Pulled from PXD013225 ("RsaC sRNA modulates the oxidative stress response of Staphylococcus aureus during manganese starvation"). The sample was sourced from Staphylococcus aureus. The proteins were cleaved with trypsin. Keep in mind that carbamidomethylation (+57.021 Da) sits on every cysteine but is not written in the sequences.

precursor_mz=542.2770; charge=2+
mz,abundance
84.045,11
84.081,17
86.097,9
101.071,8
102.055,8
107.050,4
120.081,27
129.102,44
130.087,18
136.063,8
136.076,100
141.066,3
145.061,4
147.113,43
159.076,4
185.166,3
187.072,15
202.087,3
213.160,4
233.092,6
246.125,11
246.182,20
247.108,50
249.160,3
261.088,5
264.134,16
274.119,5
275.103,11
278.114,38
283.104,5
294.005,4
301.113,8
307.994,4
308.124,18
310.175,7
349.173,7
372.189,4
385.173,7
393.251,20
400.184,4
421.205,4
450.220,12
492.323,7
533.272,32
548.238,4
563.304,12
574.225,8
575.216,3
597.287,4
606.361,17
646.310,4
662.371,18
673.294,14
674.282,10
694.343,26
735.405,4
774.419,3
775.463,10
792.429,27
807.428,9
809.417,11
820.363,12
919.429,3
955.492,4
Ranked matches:
1. QYGENVFVK (99%)
Modified residues: none
Theoretical neutral mass: 1082.5397 Da
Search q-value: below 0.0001
Order not shown by the fragments: none
Assignments: 84.045: imm(E-H2O) | 84.081: imm(K-NH3) | 101.071: a1 | 102.055: imm(E) | 120.081: imm(F) | 129.102: y1-H2O | 130.087: y1-NH3 | 136.076: imm(Y) | 147.113: y1 | 159.076: GE-CO internal | 187.072: GE internal | 246.182: y2 | 264.134: a2 | 274.119: b2-H2O | 275.103: b2-NH3 | 283.104: GEN-H2O internal | 301.113: GEN internal | 393.251: y3 | 400.184: GENV internal | 492.323: y4 | 533.272: precursor-H2O++ | 574.225: b5-H2O | 575.216: b5-NH3 | 606.361: y5 | 673.294: b6-H2O | 674.282: b6-NH3 | 735.405: y6 | 774.419: y7-H2O | 792.429: y7 | 820.363: b7-H2O | 919.429: b8-H2O | 955.492: y8